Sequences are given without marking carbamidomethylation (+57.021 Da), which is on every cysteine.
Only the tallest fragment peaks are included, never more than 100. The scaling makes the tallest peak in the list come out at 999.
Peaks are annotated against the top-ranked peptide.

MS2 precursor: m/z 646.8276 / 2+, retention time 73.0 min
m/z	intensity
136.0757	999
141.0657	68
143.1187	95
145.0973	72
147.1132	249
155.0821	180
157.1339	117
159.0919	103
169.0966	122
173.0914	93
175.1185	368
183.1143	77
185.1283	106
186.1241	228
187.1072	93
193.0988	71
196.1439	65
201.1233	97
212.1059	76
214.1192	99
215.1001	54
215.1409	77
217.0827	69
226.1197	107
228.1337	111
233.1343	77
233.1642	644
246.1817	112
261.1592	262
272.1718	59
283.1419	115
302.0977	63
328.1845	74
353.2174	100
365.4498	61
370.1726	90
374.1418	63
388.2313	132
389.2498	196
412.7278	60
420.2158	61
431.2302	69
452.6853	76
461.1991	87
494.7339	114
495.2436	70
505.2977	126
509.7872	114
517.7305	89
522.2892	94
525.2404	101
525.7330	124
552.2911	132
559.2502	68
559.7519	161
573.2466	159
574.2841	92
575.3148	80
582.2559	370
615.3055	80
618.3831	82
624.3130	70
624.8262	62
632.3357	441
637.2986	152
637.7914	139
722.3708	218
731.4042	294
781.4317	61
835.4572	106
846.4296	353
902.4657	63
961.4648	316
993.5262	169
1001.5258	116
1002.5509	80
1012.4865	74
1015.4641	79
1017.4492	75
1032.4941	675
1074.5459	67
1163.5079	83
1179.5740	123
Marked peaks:
y1	175.1185
y3	389.2498
y5	575.3148
y6	632.3357
y7	731.4042
y8	846.4296
y9	961.4648
y10	1032.4941
b2	261.1592
y6-NH3	615.3055
y10-NH3	1015.4641
a2	233.1642
int(VGA)	228.1337
int(ADD)	302.0977
Peptide: LFADDVGADTIR - confident
Calculated mass: 1291.6408 Da; Explained intensity: 33%; Bonds covered: 8 of 11; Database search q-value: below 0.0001; Protein: Transcriptional regulator (ScpB/YpuH-like) (Rmet_2035, Q1LLR2); Taxon: Cupriavidus metallidurans

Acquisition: The origin of the sample is Cupriavidus metallidurans CH34. Experimental condition: medium: Tris-buffered mineral salt medium with sodium gluconate. Protein cleavage by trypsin. Fragment spectra were generated by HCD and measured on Orbitrap Exploris 480.